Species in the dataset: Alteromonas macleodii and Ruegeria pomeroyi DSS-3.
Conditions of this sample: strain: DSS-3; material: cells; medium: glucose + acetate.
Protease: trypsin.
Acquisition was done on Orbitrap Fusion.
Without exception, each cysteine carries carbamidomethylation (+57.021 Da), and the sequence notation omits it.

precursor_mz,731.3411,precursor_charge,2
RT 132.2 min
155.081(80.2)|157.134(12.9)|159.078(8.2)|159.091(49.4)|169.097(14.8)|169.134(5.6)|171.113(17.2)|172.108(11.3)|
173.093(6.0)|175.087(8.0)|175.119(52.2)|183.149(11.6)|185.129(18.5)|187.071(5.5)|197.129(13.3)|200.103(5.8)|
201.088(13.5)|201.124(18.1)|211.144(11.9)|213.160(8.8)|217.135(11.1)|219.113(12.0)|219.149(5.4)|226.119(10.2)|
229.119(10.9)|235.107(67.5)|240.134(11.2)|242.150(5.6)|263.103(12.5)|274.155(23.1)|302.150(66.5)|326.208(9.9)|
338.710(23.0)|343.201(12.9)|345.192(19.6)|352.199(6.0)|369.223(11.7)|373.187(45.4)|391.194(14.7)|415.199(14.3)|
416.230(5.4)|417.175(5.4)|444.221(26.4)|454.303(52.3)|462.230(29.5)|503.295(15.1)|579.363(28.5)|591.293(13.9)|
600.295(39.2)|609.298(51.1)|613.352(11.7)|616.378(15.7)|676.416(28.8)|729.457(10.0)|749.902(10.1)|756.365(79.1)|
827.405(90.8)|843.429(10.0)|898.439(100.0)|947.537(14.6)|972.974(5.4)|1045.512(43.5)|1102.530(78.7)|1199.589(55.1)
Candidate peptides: {"DFPGFAAFFASER": "confident, 99%"}
Modifications: none | Elemental formula: C70H92N16O19 | Error: -3.3 ppm | Bonds covered: 10 of 12 | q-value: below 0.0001 | Protein's organism: Ruegeria pomeroyi | Observed mass: 1460.668 Da
Fragment assignments: y1 175.119, y3 391.194, y4 462.230, y5 609.298, y6 756.365, y7 827.405, y8 898.439, y9 1045.512, y10 1102.530, y11 1199.589, y11^2 600.295, b2 263.103, b4 417.175, y3-18 373.187, y4-18 444.221, y5-18 591.293, a2 235.107, internal-PG 155.081, internal-AS 159.078, internal-FA 219.113, internal-FPG 302.150